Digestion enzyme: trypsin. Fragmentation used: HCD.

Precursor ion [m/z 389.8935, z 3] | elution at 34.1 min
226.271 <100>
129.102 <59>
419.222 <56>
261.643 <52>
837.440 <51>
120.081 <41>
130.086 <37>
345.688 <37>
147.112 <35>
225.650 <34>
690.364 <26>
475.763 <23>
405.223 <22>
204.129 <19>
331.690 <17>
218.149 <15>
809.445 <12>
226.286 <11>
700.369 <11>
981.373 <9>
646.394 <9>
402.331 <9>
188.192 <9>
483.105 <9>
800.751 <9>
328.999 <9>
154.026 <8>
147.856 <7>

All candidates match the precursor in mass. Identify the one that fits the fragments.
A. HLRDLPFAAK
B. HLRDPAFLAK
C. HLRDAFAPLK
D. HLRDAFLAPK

Candidate B.

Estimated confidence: 99%
Annotation:
120.081 → imm F
129.102 → y1-H2O
130.086 → y1-NH3
147.112 → y1
204.129 → b3++
218.149 → y2
261.643 → b4++
345.688 → b6++
419.222 → b7++
475.763 → b8++
646.394 → y6
690.364 → b6
809.445 → a7
837.440 → b7